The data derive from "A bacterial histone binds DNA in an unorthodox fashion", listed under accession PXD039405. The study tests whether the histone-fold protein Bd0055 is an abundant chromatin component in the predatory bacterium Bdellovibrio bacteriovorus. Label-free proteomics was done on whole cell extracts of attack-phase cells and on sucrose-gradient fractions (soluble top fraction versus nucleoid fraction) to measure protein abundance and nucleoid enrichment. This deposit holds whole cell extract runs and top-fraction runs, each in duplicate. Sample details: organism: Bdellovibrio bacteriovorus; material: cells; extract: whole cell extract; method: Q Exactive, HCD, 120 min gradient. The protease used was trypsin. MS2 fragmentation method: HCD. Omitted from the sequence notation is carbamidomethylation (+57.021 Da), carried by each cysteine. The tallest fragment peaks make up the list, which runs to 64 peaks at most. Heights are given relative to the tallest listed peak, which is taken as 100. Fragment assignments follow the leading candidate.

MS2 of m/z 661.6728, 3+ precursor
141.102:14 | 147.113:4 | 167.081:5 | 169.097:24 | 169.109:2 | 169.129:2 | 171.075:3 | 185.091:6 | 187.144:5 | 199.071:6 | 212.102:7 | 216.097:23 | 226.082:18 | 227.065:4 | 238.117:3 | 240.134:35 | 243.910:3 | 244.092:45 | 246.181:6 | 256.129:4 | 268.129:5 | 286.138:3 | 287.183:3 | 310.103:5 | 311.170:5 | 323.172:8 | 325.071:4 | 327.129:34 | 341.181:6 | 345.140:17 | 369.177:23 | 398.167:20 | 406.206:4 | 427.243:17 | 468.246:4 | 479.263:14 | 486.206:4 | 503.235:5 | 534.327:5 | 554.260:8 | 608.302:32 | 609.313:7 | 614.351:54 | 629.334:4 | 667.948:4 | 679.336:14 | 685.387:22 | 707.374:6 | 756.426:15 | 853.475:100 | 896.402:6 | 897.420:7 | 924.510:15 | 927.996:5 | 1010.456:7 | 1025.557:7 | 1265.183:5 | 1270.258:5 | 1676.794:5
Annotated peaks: [(147.11, "y1 +K"), (246.18, "y2 +V"), (614.35, "y6"), (685.39, "y7 +A"), (756.43, "y8 +A"), (853.48, "y9 +P"), (427.24, "y9²⁺"), (924.51, "y10 +A"), (1025.56, "y11 +T"), (244.09, "b2 +NE"), (345.14, "b3 +T"), (226.08, "b2-H2O"), (227.07, "b2-NH3"), (327.13, "b3-H2O"), (398.17, "b4-H2O"), (216.10, "a2"), (141.10, "internal-AP-CO"), (169.10, "internal-AP"), (240.13, "internal-APA"), (311.17, "internal-APAA"), (341.18, "internal-TAPA"), (369.18, "internal-PAAE"), (468.25, "internal-PAAEV"), (479.26, "internal-PAAPAA")]
Candidates:
  NETAPAATTTTAPAAPAAEVK [99%]
PTMs: none; Formula: C84H139N23O32; Cleavages seen: 10 of 20; Protein: Uncharacterized protein (B9G79_06405, A0A1Z3N6Y5); Position in protein: 20-40; Residues the ladder does not order: N1-E2, A4-T10, P16-E19